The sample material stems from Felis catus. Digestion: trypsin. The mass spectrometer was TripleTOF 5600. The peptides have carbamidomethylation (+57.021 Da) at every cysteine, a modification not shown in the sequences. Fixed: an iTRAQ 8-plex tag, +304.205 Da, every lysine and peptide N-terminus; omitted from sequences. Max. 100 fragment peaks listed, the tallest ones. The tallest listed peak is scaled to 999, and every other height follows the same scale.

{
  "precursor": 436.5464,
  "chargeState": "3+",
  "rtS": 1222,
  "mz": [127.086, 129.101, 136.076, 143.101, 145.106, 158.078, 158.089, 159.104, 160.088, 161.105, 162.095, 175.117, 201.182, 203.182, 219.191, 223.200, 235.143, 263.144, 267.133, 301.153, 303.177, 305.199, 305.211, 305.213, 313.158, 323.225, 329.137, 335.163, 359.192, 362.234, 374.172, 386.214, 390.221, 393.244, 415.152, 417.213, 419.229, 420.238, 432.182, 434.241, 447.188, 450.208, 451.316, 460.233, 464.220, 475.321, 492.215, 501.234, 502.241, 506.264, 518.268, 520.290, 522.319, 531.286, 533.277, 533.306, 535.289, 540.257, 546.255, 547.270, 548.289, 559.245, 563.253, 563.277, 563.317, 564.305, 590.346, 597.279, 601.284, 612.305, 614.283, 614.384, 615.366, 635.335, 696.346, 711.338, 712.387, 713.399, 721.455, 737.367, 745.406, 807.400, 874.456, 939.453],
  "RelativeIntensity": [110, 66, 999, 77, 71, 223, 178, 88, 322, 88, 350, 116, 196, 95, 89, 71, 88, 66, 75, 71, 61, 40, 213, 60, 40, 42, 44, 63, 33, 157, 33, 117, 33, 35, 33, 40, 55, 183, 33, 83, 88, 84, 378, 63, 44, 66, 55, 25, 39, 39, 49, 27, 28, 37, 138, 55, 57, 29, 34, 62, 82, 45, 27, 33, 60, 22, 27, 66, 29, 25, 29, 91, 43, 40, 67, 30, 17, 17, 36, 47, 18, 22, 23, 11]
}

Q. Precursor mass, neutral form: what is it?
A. With 1.00728 as the proton mass, (m/z − 1.00728) × 3 = 1306.617 Da.

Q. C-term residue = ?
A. Arginine (R)

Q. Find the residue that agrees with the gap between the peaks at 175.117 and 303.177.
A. A residue mass of 128.059, that of glutamine (Q), matches the observed gap of 128.060.

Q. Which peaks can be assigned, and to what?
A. 136.076 = immonium Y, 158.089 = y1-17, 175.117 = y1, 303.177 = y2, 305.211 = whole tag, 386.214 = y3-64, 420.238 = b1, 450.208 = y3, 520.290 = a2, 533.277 = y4-64, 548.289 = b2, 597.279 = y4

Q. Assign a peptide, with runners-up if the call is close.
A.
  DQYFM[Oxidation]QR: very high